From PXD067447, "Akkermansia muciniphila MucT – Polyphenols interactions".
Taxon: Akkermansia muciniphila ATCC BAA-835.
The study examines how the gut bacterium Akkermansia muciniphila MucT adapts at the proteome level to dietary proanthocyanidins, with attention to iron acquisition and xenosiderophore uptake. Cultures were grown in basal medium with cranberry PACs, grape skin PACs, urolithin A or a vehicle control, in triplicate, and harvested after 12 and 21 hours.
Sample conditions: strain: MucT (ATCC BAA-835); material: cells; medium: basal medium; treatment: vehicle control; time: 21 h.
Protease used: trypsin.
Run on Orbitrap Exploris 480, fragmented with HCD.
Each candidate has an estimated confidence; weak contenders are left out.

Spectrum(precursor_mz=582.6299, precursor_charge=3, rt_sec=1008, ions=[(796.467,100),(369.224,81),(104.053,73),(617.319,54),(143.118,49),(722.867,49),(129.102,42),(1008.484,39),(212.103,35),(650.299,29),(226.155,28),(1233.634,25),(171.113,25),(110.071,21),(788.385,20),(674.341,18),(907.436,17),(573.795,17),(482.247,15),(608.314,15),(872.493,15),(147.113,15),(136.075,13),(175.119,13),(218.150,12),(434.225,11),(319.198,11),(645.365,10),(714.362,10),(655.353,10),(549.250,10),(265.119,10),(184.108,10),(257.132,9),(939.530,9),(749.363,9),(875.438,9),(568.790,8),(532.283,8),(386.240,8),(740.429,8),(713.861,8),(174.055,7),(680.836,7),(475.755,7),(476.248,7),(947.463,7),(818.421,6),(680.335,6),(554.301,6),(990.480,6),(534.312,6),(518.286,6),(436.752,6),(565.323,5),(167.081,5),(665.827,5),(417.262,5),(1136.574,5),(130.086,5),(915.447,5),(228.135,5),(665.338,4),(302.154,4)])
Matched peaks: 147.11 (y1+ +K), 218.15 (y2+ +A), 319.20 (y3+ +T), 434.23 (y4+ +D), 549.25 (y5+ +D), 650.30 (y6+ +T), 749.36 (y7+ +V), 907.44 (y9+ +GT), 1008.48 (y10+ +T), 1136.57 (y11+ +K), 568.79 (y11++), 1233.63 (y12+ +P), 617.32 (y12++), 674.34 (y13++ +N), 722.87 (y14++ +P), 482.25 (y14+++), 788.39 (y15++ +M), 171.11 (b2+ +GL), 302.15 (b3+ +M), 129.10 (y1-H2O+), 130.09 (y1-NH3+), 990.48 (y10-H2O+), 608.31 (y12-H2O++), 665.34 (y13-H2O++), 665.83 (y13-NH3++), 713.86 (y14-H2O++), 143.12 (a2+), 184.11 (internal-PN-CO), 212.10 (internal-PN), 226.16 (internal-PK), 104.05 (M immonium), 714.36 (y14-H2O++ M+1)
Best match: GLMPNPKTGTVTDDTAK - very high
Formula: C73H124N20O27S
Precursor mass error: +0.8 ppm
Share of listed intensity explained: 60%
Observed mass: 1744.868 Da